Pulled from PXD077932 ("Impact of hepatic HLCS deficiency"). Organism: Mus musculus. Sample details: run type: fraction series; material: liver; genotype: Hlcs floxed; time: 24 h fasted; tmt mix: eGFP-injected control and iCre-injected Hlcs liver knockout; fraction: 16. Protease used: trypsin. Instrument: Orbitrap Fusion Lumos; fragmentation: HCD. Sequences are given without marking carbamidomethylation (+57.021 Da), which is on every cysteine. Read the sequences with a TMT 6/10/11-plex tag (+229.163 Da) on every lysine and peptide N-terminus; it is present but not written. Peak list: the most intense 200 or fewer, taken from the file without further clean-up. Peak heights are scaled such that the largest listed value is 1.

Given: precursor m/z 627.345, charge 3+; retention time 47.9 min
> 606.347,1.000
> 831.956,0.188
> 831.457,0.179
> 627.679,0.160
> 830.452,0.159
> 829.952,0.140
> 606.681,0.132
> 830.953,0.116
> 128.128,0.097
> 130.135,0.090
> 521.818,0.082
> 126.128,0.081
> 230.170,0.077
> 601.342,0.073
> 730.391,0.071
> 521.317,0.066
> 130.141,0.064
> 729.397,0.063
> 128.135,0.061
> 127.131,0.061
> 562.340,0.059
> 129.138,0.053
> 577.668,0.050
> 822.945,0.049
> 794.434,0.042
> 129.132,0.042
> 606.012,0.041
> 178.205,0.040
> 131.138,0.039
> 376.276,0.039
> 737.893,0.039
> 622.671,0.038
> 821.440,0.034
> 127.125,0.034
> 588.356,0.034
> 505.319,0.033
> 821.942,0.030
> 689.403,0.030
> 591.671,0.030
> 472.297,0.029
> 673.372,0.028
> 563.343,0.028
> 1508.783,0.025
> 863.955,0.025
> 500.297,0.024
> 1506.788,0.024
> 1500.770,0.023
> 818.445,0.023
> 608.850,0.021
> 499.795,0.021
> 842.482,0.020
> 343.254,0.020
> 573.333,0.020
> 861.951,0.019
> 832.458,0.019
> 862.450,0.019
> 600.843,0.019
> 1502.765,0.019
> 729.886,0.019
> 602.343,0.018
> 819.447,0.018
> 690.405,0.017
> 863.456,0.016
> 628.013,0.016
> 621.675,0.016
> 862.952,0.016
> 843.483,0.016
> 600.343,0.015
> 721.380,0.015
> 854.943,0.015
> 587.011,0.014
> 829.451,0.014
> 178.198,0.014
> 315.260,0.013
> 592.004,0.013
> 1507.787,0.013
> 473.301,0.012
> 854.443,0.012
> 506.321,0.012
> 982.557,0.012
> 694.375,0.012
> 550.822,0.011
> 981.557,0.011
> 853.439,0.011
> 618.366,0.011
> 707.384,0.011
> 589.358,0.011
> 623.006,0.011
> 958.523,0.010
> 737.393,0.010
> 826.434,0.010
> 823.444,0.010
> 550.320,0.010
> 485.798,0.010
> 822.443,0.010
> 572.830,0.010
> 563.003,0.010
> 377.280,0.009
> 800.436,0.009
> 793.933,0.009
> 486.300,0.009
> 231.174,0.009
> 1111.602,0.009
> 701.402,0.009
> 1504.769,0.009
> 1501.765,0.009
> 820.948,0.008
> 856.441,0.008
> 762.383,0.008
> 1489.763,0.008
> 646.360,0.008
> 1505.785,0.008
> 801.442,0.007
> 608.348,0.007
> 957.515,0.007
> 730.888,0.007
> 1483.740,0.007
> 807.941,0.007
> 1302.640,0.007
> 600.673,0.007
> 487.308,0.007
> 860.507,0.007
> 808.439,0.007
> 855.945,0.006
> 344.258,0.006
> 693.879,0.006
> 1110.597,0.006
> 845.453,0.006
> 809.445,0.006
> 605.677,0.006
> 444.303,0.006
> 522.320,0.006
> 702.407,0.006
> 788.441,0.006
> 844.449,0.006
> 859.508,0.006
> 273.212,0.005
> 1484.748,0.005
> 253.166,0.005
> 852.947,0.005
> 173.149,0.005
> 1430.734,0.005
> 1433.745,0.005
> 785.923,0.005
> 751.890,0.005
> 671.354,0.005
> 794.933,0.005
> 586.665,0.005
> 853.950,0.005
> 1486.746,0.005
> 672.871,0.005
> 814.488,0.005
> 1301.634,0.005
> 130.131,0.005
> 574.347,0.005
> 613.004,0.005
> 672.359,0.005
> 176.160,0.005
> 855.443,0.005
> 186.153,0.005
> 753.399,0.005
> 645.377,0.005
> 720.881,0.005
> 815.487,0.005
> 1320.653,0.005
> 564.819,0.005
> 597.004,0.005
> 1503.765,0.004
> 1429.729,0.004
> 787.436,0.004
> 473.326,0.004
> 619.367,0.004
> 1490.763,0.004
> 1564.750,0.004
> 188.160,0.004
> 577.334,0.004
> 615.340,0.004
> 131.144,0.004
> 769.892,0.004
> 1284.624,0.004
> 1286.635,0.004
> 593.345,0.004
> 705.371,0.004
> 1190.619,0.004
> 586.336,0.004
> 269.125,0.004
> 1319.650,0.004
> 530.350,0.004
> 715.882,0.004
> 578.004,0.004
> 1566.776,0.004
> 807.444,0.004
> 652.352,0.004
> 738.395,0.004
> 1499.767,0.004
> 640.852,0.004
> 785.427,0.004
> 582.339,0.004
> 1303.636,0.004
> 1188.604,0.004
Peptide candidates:
  LEEQLRETM[Oxidation]EK | 90%
Molecular formula: C74[13C]8H140N18[15N]2O27S
Calculated mass: 1879.0127 Da
Bonds covered: 10 of 10
Protein match: GrpE protein homolog 1, mitochondrial (Grpel1, Q99LP6)
Position in protein: 67-77
Organism: Mus musculus
Peak assignments: 376.276: y1 +K; 505.319: y2 +E; 253.166: y2^2; 652.352: y3 +M[Oxidation]; 753.399: y4 +T; 343.254: b1 +L; 472.297: b2 +E; 601.342: b3 +E; 729.397: b4 +Q; 842.482: b5 +L; 499.795: b6^2 +R; 487.308: y2-H2O; 588.356: y3-CH4SO; 689.403: y4-CH4SO; 818.445: y5-CH4SO; 981.557: b6-NH3; 1110.597: b7-NH3; 1486.746: b10-H2O; 315.260: a1; 444.303: a2; 701.402: a4; 814.488: a5; 606.012: parent-CH4SO^3; 621.675: parent-NH3^3; 230.170: whole tag; 126.128: tag reporter; 127.125: tag reporter; 127.131: tag reporter; 128.128: tag reporter; 128.135: tag reporter; 129.132: tag reporter; 129.138: tag reporter; 130.131: tag reporter; 130.135: tag reporter; 130.141: tag reporter; 131.138: tag reporter; 131.144: tag reporter; 231.174: whole tag iso1; 344.258: b1 iso1; 377.280: y1 iso1; 473.301: b2 iso1; 500.297: b6^2 iso1; 506.321: y2 iso1; 589.358: y3-CH4SO iso1; 602.343: b3 iso1; 690.405: y4-CH4SO iso1; 702.407: a4 iso1; 815.487: a5 iso1; 819.447: y5-CH4SO iso1; 843.483: b5 iso1; 982.557: b6-NH3 iso1